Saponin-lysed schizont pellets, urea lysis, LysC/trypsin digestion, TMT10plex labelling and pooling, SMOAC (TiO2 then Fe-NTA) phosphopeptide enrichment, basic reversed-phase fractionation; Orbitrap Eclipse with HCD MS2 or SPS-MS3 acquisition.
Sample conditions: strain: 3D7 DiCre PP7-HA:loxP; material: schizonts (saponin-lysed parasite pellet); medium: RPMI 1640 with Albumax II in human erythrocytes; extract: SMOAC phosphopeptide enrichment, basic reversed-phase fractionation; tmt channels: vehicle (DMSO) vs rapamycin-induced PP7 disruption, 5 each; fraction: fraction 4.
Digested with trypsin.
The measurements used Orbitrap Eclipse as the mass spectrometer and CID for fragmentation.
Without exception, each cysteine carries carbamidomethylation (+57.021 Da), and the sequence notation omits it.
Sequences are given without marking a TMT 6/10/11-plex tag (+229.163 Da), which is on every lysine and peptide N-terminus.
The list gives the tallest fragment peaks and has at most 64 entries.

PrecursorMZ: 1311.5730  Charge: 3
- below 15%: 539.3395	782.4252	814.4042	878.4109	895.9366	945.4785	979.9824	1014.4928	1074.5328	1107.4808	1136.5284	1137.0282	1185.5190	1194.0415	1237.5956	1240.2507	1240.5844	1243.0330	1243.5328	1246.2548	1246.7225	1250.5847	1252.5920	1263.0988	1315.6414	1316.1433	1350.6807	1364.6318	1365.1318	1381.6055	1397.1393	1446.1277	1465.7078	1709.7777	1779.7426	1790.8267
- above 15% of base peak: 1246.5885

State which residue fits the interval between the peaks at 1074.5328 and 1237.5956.
The gap comes to 163.0628. The residue that fits is tyrosine (Y), residue mass 163.0633.

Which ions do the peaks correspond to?
1107.4808 b7, 1350.6807 y8, 1365.1318 y17-H3PO4²⁺ iso1, 1465.7078 y9, 1237.5956 y7, 1243.5328 b16-H3PO4²⁺ iso1, 1185.5190 b15-H3PO4²⁺, 814.4042 b9²⁺, 895.9366 b10²⁺, 1074.5328 y6, 1243.0330 b16-H3PO4²⁺, 1364.6318 y17-H3PO4²⁺, 979.9824 b12-H3PO4²⁺, 878.4109 b5, 782.4252 y4, 1709.7777 y11, 539.3395 y2

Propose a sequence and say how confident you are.
EENFENDYKYVS(ph)S(ph)EDDIYEYNEYK
Probability correct: 0.98
Runners-up: none

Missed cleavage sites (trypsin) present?
Total missed: 1 (after K9).

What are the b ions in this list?
b5, b7, b9 and b10.

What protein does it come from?
Intron-binding protein aquarius, putative (PF3D7_1352700, Q8IDH3), residues 572 to 595.

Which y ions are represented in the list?
y2, y4, y6, y7, y8, y9 and y11.